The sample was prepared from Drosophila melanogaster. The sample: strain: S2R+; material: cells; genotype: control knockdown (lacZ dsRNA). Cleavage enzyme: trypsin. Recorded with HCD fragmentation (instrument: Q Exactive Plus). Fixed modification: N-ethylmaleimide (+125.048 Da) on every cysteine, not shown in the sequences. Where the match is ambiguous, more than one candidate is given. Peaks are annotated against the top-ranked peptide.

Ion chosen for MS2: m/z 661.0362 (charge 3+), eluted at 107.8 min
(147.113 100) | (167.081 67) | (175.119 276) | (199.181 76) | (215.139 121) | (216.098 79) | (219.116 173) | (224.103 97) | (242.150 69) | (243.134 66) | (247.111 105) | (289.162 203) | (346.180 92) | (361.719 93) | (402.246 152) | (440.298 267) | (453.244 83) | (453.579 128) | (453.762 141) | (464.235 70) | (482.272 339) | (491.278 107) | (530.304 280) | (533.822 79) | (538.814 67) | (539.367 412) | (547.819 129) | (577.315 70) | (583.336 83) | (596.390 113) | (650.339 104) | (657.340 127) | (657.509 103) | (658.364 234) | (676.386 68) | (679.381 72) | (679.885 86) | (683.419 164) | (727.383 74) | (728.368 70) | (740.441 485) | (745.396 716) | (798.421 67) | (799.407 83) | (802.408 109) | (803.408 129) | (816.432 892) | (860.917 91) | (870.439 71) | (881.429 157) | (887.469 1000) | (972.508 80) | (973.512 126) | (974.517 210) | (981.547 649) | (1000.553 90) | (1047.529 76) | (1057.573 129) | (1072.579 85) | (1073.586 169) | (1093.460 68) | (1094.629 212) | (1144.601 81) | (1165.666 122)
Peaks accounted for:
* 175.119 = y1
* 216.098 = int SQ
* 242.150 = int QL
* 289.162 = y2
* 361.719 = b8-H2O++
* 402.246 = y3
* 440.298 = b4
* 453.762 = b10-H2O++
* 482.272 = b11-H2O++
* 491.278 = b11++
* 530.304 = y4
* 538.814 = b12-H2O++
* 539.367 = b5
* 547.819 = b12++
* 583.336 = b13++
* 596.390 = b6
* 658.364 = y5
* 683.419 = b7
* 727.383 = y6-H2O
* 728.368 = y6-NH3
* 740.441 = b8
* 745.396 = y6
* 798.421 = y7-H2O
* 799.407 = y7-NH3
* 816.432 = y7
* 870.439 = y8-NH3
* 887.469 = y8
* 981.547 = b11
* 1000.553 = y9
* 1057.573 = y10
* 1094.629 = b12
* 1144.601 = y11
* 1165.666 = b13
Ranked matches: {"RVAIVGSGPSGLAASQQLNR": "99%"}
Mods: none | Molecular formula: C83H145N29O27 | Mass error: +0.2 ppm | Matched intensity: 71% | Bonds covered: 16 of 19 | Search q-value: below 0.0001 | Measured neutral mass: 1980.087 Da | Residues the ladder does not order: R1-I4